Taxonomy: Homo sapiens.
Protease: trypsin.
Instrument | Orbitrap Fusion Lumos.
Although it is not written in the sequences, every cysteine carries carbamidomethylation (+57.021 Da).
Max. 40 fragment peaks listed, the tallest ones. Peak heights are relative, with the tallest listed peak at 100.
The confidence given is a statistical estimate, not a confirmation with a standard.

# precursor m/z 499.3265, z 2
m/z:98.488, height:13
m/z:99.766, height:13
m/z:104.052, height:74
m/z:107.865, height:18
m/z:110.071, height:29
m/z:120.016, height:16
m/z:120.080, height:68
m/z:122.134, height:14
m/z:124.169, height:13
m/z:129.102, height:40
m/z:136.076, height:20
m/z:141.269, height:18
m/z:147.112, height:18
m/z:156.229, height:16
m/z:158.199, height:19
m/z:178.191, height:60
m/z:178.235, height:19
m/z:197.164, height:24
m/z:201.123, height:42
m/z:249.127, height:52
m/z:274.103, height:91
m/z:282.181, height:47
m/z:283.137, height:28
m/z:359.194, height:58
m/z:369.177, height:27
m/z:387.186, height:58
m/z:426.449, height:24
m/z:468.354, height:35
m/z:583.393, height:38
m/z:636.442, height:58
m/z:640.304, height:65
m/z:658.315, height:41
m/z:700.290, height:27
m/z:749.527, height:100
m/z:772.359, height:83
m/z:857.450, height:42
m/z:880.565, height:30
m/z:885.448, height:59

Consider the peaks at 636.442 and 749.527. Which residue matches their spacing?
The gap equals 113.085 and corresponds to leucine or isoleucine (L/I), which has a residue mass of 113.084.

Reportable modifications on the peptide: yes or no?
No modification to report.

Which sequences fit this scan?
KILIPALMV [0.98]

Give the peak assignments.
249.127: y(2); 468.354: b(4); 636.442: b(6); 749.527: b(7); 880.565: b(8); 282.181: int. IPA; 104.052: imm(M)

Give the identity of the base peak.
The identity of the m/z 749.527 peak is b(7): the first 7 residues (KILIPAL), charge 1+.